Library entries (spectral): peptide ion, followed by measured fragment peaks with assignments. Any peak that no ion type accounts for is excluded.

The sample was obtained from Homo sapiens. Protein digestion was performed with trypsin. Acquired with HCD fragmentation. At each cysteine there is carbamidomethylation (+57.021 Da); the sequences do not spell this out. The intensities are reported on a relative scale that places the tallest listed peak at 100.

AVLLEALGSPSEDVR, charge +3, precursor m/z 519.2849
mz 702.340 abund 100.0 "y6"
mz 274.187 abund 76.5 "y2"
mz 846.394 abund 57.5 "y8"
mz 351.675 abund 56.8 "y6^2"
mz 605.289 abund 40.3 "y5"
mz 828.384 abund 23.8 "y8-18"
mz 314.171 abund 20.9 "internal LEA"
mz 427.254 abund 18.4 "internal LLEA"
mz 243.134 abund 18.4 "internal LE"
mz 284.196 abund 15.7 "b3"
mz 789.372 abund 15.2 "y7"
mz 227.175 abund 15.2 "internal LL"
mz 199.180 abund 14.3 "internal LL-28"
mz 429.161 abund 13.3 "internal PSED"
mz 959.479 abund 12.8 "y9"
mz 185.129 abund 11.5 "internal AL"
mz 1030.515 abund 10.6 "y10"
mz 597.363 abund 10.6 "b6"
mz 215.139 abund 10.3 "internal LE-28"
mz 526.323 abund 7.9 "b5"
mz 386.185 abund 7.5 "y7-18^2"
mz 356.219 abund 7.1 "internal LLE"
mz 684.332 abund 7.0 "y6-18"
mz 389.212 abund 6.9 "y3"
mz 1159.555 abund 6.3 "y11"
mz 201.087 abund 5.9 "internal EA"
mz 185.093 abund 5.1 "internal SP"
mz 242.150 abund 3.0 "internal ALG"
mz 395.190 abund 3.0 "y7^2"
mz 258.145 abund 2.7 "internal LGS"
How sure: 99%